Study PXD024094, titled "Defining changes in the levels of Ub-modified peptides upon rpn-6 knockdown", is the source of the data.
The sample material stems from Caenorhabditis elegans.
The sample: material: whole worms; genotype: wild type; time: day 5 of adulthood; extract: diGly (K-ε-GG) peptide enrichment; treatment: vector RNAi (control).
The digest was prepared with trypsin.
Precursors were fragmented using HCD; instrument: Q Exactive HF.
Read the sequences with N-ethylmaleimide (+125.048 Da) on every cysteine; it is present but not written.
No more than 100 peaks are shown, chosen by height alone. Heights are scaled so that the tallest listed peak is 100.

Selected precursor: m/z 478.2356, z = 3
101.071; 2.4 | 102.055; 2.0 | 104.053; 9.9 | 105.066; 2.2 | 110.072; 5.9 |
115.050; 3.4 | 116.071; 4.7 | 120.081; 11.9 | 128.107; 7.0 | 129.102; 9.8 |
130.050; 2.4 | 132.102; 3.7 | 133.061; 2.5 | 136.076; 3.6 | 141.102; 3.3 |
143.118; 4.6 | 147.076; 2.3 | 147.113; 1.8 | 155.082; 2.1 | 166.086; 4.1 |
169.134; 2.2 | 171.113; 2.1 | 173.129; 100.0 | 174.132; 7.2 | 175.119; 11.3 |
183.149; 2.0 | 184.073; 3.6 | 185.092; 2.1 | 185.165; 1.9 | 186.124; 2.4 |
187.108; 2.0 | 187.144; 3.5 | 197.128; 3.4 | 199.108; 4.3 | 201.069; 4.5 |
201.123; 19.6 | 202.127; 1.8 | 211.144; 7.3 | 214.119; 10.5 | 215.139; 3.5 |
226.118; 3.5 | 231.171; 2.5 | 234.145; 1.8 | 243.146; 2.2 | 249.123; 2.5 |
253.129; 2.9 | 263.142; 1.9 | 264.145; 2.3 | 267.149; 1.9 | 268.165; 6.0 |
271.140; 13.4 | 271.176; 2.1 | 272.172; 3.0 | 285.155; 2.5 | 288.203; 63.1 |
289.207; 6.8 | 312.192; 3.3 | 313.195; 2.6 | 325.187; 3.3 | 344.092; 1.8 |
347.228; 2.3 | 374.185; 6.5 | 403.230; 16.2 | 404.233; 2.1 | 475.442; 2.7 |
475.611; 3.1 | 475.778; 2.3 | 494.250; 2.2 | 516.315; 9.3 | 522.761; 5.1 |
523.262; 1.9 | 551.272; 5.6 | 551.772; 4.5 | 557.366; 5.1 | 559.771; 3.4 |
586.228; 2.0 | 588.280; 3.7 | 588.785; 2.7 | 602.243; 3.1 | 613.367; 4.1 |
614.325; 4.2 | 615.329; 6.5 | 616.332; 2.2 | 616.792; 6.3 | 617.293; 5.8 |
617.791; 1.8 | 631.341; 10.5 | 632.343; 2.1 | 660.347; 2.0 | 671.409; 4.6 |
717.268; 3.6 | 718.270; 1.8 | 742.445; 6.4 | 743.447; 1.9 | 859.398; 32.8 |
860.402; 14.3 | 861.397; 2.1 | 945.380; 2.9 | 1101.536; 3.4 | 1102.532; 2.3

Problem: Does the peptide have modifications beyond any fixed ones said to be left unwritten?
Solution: Yes. The peptide carries the following: a diglycine remnant of ubiquitin on K4.

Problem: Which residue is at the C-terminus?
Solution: R (arginine).

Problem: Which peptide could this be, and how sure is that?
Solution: SIMK[GG]CDIDIR
Match probability: 99%
Alternative assignments: n/a

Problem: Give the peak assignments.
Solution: 173.129 = a2, 288.203 = y2, 859.398 = y6, 201.123 = b2, 403.230 = y3, 860.402 = y6 isotope, 175.119 = y1, 631.341 = y5, 104.053 = imm(M), 516.315 = y4, 174.132 = a2 isotope, 289.207 = y2 isotope, 374.185 = internal MK[GG], 616.792 = y8^2+, 617.293 = y8^2+ isotope, 551.272 = y7^2+, 551.772 = y7^2+ isotope, 717.268 = internal MK[GG]CD, 1101.536 = y7, 602.243 = internal MK[GG]C, 1102.532 = y7 isotope, 271.176 = y2-NH3, 632.343 = y5 isotope, 404.233 = y3 isotope, 586.228 = internal K[GG]CD, 617.791 = y8^2+ 2nd isotope, 202.127 = b2 isotope, 718.270 = internal MK[GG]CD isotope, 344.092 = internal CD

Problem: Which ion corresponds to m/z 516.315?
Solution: The signal at m/z 516.315 corresponds to y4, namely the last 4 residues (IDIR), charge 1+.

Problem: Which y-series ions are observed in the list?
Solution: y1, y2, y3, y4, y5, y6, y7 and y8.

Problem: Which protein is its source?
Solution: Actin-1 (act-1, P0DM41), residues 282 to 291; number of other genes with the same peptide: 2.